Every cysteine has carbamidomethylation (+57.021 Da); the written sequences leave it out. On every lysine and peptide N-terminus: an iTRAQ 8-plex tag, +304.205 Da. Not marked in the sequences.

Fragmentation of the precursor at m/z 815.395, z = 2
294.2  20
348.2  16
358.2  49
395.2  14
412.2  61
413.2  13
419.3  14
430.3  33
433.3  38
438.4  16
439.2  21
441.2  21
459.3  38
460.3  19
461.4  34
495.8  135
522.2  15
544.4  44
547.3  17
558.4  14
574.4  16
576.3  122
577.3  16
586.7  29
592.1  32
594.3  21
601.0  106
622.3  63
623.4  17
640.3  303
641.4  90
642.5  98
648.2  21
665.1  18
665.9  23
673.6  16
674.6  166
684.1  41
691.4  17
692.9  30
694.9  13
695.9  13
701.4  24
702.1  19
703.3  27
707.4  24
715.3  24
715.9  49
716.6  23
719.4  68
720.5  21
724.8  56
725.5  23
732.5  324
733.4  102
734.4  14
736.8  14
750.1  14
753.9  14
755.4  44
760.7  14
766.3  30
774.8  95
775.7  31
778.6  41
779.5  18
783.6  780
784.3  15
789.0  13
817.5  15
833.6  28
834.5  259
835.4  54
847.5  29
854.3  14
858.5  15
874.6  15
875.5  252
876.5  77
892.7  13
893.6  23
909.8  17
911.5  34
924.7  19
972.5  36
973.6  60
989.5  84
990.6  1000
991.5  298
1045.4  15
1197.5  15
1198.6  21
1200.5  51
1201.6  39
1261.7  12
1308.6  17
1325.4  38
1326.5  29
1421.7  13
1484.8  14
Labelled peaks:
y3 +TYR 439.2
y7 911.5
b1 +Q 433.3
b4 +NGD 719.4
b5 +D 834.5
b4-H2O 701.4
a3 576.3
b4 13C 720.5
b5 13C 835.4
Match: QNGDDPLM[+15.9949]TYR [90%]
Modified residues: oxidation on M8
Chemical formula: C61[13C]7H108N19[15N]O24S
Share of listed intensity explained: 10%
Bonds covered: 4 of 10
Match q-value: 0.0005

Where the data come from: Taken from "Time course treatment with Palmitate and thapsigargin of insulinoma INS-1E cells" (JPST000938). Sampled organism(s): Rattus rattus. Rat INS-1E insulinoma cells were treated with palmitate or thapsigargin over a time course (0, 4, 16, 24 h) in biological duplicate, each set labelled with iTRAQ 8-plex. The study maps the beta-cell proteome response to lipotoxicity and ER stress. The digestion used trypsin. Tandem mass spectra were obtained on LTQ Orbitrap Velos by means of CID fragmentation. MS2 resolution: low (0.5 m/z tolerance).